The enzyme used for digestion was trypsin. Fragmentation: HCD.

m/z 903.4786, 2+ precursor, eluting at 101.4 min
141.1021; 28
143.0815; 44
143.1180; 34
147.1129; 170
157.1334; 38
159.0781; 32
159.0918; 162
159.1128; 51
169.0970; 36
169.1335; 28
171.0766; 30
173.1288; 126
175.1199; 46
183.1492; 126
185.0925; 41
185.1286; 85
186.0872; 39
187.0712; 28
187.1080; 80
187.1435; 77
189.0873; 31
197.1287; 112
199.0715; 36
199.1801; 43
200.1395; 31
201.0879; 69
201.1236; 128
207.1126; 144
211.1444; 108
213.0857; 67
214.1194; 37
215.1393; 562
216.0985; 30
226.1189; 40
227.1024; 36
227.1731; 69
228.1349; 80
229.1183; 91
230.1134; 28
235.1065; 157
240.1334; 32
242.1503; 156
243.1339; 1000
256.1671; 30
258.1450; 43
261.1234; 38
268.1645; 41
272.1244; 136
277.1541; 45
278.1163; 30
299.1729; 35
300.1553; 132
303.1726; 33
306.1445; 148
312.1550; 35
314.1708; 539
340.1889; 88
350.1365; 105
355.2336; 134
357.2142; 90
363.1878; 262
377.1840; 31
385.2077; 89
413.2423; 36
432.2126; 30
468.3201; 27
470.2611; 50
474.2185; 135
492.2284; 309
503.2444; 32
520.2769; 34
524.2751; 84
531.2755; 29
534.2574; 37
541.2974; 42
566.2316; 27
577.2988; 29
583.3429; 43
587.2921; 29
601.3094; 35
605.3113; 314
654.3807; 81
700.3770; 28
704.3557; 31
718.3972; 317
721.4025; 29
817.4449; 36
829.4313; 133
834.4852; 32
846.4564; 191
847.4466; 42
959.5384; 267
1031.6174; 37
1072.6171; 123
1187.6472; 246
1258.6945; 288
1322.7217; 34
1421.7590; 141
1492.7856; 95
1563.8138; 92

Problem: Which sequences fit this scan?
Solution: LEAAYADLLQLIESEK, 99%

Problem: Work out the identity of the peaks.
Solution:
| m/z | ion |
|---|---|
| 147.11 | y1 |
| 363.19 | y3 |
| 492.23 | y4 |
| 605.31 | y5 |
| 718.40 | y6 |
| 846.46 | y7 |
| 959.54 | y8 |
| 1072.62 | y9 |
| 1187.65 | y10 |
| 1258.69 | y11 |
| 1421.76 | y12 |
| 1492.79 | y13 |
| 1563.81 | y14 |
| 243.13 | b2 |
| 314.17 | b3 |
| 385.21 | b4 |
| 258.15 | y2-H2O |
| 474.22 | y4-H2O |
| 700.38 | y6-H2O |
| 829.43 | y7-NH3 |
| 215.14 | a2 |
| 357.21 | a4 |
| 143.08 | internal-AA |
| 159.08 | internal-AD-CO |
| 187.07 | internal-AD |
| 199.18 | internal-LL-CO |
| 201.09 | internal-EA |
| 201.12 | internal-DL-CO |
| 207.11 | internal-AY-CO |
| 227.17 | internal-LL |
| 229.12 | internal-DL |
| 235.11 | internal-AY |
| 242.15 | internal-LQ |
| 272.12 | internal-EAA |
| 300.16 | internal-ADL |
| 306.14 | internal-AAY |
| 350.14 | internal-YAD |
| 355.23 | internal-LLQ |
| 377.18 | internal-AAYA |
| 413.24 | internal-ADLL |
| 468.32 | internal-LLQL |
| 470.26 | internal-DLLQ |

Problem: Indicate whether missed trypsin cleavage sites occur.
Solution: Missed sites: 0.